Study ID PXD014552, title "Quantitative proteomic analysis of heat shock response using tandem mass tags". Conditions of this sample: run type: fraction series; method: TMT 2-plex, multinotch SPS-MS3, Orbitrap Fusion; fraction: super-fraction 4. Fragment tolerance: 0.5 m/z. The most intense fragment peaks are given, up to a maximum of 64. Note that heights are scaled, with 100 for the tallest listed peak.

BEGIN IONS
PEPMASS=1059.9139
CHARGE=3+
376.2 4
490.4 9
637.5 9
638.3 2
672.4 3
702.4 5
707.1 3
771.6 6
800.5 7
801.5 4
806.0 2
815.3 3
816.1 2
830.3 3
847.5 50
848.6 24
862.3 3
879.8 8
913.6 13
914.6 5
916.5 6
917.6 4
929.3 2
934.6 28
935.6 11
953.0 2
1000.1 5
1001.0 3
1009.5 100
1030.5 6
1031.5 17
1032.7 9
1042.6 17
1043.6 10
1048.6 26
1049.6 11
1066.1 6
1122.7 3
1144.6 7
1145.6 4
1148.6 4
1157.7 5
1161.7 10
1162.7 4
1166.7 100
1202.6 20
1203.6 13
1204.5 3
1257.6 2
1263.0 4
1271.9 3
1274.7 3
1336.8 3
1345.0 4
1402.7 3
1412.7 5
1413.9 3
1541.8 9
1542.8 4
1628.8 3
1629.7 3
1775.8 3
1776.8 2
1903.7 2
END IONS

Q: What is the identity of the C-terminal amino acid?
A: K, that is, lysine.

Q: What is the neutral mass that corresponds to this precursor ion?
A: (m/z − 1.00728) × 3 = 3176.720 Da.

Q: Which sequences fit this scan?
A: [TMT6plex]-LTVEGAIEC[Carbamidomethyl]PLESFQLLNSPLFNK[TMT6plex] 99%

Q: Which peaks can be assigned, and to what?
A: 376.2 y1; 490.4 y2; 637.5 y3; 847.5 y5; 934.6 y6; 1048.6 y7; 1161.7 y8; 1274.7 y9; 1402.7 y10; 672.4 b4; 800.5 b6; 913.6 b7; 1042.6 b8; 1202.6 b9; 1412.7 b11; 1541.8 b12; 771.6 b12 2+; 1628.8 b13; 1775.8 b14; 1009.5 b16 2+; 1122.7 b18 2+; 1345.0 b22 2+; 1031.5 y7-NH3; 1144.6 y8-NH3; 806.0 b13-H2O 2+; 1000.1 b16-H2O 2+; 638.3 y3 iso1; 801.5 b6 iso1; 848.6 y5 iso1; 914.6 b7 iso1; 935.6 y6 iso1; 1043.6 b8 iso1; 1049.6 y7 iso1; 1145.6 y8-NH3 iso1; 1162.7 y8 iso1; 1203.6 b9 iso1; 1542.8 b12 iso1; 1629.7 b13 iso1; 1776.8 b14 iso1

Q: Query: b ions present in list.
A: b4, b6, b7, b8, b9, b11, b12, b13, b14, b16, b18 and b22.

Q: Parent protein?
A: NAD-dependent malic enzyme, mitochondrial (MAE1, P36013), residues 88 to 111.

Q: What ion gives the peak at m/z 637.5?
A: That peak, m/z 637.5, is y3: the last 3 residues (FNK), charge 1+.

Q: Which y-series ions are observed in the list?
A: y1, y2, y3, y5, y6, y7, y8, y9 and y10.